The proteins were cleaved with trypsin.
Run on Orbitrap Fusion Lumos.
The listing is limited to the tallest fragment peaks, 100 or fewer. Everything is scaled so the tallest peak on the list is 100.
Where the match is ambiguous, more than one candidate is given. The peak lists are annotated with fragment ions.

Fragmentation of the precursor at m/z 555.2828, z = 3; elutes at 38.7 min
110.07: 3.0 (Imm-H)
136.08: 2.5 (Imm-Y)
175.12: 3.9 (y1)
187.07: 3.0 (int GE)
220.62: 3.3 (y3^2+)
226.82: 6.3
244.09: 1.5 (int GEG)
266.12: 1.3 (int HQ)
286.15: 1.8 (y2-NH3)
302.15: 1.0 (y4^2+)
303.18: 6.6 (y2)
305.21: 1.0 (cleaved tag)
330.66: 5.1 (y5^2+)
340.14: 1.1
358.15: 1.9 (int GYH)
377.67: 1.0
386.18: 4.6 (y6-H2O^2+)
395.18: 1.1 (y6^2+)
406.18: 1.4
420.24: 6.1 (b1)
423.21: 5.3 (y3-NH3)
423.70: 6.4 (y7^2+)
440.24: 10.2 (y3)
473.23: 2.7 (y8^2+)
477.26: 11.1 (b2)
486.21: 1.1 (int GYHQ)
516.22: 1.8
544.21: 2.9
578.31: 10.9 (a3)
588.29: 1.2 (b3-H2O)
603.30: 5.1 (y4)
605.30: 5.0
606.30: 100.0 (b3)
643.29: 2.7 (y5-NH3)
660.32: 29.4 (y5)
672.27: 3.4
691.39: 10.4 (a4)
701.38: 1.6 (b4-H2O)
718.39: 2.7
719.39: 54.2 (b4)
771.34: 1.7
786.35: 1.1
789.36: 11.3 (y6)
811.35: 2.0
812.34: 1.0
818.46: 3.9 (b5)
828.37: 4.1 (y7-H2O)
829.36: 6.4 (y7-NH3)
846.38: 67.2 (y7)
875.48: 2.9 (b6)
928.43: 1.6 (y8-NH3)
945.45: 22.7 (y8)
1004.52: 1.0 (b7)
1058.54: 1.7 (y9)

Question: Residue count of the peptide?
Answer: It has 12 residues.

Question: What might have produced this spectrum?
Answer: (+304.21)-DGEIVGEGYHQR - confident, 99%

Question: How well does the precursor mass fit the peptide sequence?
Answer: The error is -1.2 ppm, given a calculated m/z of 555.2835.

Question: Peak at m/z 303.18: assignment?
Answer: Ion: y2. m/z: 303.18. Corresponds to the last 2 residues (QR), charge 1+.